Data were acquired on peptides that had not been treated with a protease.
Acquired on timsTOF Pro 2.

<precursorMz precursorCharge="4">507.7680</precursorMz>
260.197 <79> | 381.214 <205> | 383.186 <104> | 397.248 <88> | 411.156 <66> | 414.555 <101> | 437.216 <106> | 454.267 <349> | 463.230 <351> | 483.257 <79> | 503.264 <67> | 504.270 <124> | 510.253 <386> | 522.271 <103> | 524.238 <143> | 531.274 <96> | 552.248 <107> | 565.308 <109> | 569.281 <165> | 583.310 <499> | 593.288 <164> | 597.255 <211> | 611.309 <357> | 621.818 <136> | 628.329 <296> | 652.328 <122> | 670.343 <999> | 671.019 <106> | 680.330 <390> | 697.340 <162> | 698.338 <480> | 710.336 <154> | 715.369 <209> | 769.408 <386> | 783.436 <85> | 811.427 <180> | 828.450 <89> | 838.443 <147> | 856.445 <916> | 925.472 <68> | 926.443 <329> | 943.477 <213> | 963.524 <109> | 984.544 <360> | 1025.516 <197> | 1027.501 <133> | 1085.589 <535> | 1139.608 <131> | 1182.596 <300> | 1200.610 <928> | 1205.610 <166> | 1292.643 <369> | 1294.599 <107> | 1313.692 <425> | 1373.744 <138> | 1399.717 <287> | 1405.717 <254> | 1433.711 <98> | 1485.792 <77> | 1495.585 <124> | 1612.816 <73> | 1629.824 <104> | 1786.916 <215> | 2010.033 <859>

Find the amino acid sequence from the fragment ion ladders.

A neutral mass of 2027.043 Da follows from the precursor at m/z 507.7680 with charge 4+.

Series: y; read from: C-terminus; start: water plus a proton (19.018):
y2 260.197: +241.179 = perhaps K + L/I (order unknown)
y3 397.248: +137.051 = H
y4 454.267: +57.019 = G
y5 583.310: +129.043 = E
y6 670.343: +87.033 = S
y7 769.408: +99.065 = V
y8 856.445: +87.037 = S
y9 984.544: +128.099 = K
y10 1085.589: +101.045 = T
y11 1200.610: +115.021 = D
y12 1313.692: +113.082 = L/I
y(n) 1786.916: +473.224 = a gap (residues unknown)
What remains between the final y ion and the whole peptide (MH+)? 241.13 = perhaps L/I + Q (order unknown)

Beginning at a proton (1.007), read the b ions from the N-terminus:
b(n) 628.329: +627.322 = a gap (residues unknown)
b(n) 715.369: +87.040 = S
b(n) 828.450: +113.081 = L/I
b(n) 943.477: +115.027 = D

b 628.329 plus y 1786.916 differs from the neutral mass plus two protons by 386.19 = a gap (residues unknown)

So far the sequence reads <241.13><386.19>SLDTKSVSEGH<241.179>, with masses in place of the unread parts. Any L could be I.

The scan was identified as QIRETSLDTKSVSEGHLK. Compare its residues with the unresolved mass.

QI weighs 241.143, for the gap of 241.13.
RET weighs 386.191, for the gap of 386.19.
LK weighs 241.179, for the gap of 241.179.
Its calculated mass is 2027.065 Da, and the precursor gives 2027.043.

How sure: confident, 99%
Peak annotations: y2 (260.197), y3 (397.248), y4 (454.267), y5 (583.310), y6 (670.343), y7 (769.408), y8 (856.445), y9 (984.544), y10 (1085.589), y11 (1200.610), y12 (1313.692), y16 (1786.916), b5 (628.329), b6 (715.369), b7 (828.450), b8 (943.477), y5-H2O (565.308), y6-H2O (652.328), y8-H2O (838.443), y11-H2O (1182.596), y15-H2O (1612.816), b3-NH3 (381.214), b4-NH3 (510.253), b5-NH3 (611.309), b6-H2O (697.340), b6-NH3 (698.338), b7-NH3 (811.427), b8-H2O (925.472), b8-NH3 (926.443), b8-H2O++ (463.230), b9-NH3 (1027.501), b11-NH3++ (621.818), precursor-H2O++++ (503.264), int SEGH (411.156), int EGHL (437.216)